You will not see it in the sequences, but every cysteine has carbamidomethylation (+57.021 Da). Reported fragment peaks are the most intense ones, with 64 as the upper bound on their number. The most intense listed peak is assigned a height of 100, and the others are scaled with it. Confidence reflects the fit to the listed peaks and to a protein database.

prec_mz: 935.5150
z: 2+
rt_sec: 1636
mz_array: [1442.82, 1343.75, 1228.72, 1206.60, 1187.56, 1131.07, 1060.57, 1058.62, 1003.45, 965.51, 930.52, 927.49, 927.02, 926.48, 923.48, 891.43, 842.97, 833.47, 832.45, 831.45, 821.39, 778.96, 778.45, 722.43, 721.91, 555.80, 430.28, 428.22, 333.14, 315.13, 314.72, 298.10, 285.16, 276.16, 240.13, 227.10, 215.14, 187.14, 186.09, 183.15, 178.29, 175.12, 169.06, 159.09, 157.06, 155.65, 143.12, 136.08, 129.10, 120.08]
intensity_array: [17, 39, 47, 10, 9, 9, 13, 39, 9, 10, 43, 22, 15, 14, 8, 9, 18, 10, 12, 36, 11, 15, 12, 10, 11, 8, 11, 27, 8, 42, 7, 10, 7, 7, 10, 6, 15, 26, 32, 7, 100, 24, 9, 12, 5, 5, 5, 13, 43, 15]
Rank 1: GQELVDGLKVCLQAALR (very strong)
PTMs: only the fixed ones
Formula: C80H140N24O25S
Theoretical neutral mass: 1869.0142 Da
Explained intensity: 49%
Cleavages seen: 10 of 16
Source protein: Piwi-like protein 1 (Piwil1, Q9JMB7)
Residues: 669-685
Organism: Mus musculus
Measured neutral mass: 1869.015 Da
Interpreted peaks: 175.12 is y1; 430.28 is y4; 831.45 is y7; 930.52 is y8; 1058.62 is y9; 1228.72 is y11; 1343.75 is y12; 1442.82 is y13; 721.91 is y13^2; 778.45 is y14^2; 842.97 is y15^2; 186.09 is b2; 315.13 is b3; 428.22 is b4; 169.06 is b2-17; 298.10 is b3-17; 923.48 is b9-17; 778.96 is y14^2 M+1

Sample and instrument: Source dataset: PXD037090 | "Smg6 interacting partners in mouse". Taxon: Mus musculus. Conditions of this sample: material: chromatoid body from testis; genotype: control (Smg6 floxed, Ngn3-Cre negative); extract: DDX4 immunoprecipitation (chromatoid body isolation). The enzyme used for digestion was trypsin. Acquisition: HCD on LTQ Orbitrap Elite.